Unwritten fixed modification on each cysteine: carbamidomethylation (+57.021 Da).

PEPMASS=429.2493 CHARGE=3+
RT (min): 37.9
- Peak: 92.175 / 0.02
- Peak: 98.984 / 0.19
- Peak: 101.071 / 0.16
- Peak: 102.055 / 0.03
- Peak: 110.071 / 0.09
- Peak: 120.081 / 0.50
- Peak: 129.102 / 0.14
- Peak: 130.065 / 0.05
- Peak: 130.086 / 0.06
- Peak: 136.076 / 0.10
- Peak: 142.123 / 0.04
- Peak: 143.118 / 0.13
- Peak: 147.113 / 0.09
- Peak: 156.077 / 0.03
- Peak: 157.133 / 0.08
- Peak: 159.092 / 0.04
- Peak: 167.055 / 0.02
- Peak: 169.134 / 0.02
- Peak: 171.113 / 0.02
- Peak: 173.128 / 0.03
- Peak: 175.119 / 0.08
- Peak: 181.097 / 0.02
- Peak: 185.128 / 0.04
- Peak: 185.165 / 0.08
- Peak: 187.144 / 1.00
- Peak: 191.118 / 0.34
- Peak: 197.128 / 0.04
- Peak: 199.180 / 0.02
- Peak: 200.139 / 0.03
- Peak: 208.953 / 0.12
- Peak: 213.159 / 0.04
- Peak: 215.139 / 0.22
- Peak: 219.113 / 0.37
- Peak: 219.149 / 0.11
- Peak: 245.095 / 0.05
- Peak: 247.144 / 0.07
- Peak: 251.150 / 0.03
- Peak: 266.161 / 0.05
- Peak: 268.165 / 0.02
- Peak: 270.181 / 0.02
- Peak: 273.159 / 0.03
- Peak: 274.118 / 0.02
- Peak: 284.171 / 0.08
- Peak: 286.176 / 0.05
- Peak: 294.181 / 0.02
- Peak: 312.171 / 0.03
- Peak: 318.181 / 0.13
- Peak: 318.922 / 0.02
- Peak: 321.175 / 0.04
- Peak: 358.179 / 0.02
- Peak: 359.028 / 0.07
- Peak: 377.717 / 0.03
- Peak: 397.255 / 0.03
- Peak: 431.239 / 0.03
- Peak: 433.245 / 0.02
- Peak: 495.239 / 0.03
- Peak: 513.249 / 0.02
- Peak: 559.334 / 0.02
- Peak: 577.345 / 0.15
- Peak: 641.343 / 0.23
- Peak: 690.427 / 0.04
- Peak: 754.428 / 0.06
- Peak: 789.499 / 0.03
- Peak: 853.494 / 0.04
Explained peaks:
147.113  y(1)+
284.171  y(2)+
397.255  y(3)+
641.343  y(5)+
321.175  y(5)++
754.428  y(6)+
377.717  y(6)++
853.494  y(7)+
215.139  b(2)+
286.176  b(3)+
433.245  b(4)+
129.102  y(1)-H2O+
130.086  y(1)-NH3+
266.161  y(2)-H2O+
577.345  y(5)-CH4SO+
690.427  y(6)-CH4SO+
789.499  y(7)-CH4SO+
197.128  b(2)-H2O+
268.165  b(3)-H2O+
187.144  a(2)+
157.133  LA-CO internal
185.128  LA internal
185.165  VL-CO internal
191.118  AF-CO internal
213.159  VL internal
219.113  AF internal
219.149  FV-CO internal
245.095  PM[+15.9949] internal
247.144  FV internal
251.150  LH internal
318.181  AFV internal
358.179  LPM[+15.9949] internal
495.239  PM[+15.9949]LH internal
110.071  imm(H)
120.081  imm(F)
Interpretation: TLAFVLPM[+15.9949]LHK
ID confidence: 99%
Molecular formula: C61H100N14O14S; Monoisotopic mass: 1284.7264 Da; Precursor error: -0.3 ppm; Explained intensity: 76%; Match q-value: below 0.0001; Precursor neutral mass: 1284.726 Da

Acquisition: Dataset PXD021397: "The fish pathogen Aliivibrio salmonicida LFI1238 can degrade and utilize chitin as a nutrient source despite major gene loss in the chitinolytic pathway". The sample was sourced from Aliivibrio salmonicida LFI1238. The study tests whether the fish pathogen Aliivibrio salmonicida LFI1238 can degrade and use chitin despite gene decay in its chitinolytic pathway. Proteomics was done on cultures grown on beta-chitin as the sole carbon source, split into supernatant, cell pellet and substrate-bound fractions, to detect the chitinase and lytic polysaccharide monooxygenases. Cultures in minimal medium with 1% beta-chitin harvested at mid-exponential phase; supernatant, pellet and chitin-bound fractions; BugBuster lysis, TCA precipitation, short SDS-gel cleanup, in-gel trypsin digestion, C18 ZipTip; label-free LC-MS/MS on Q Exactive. Proteins were subjected to digestion with trypsin. Spectra were acquired by HCD fragmentation; the instrument was Q Exactive.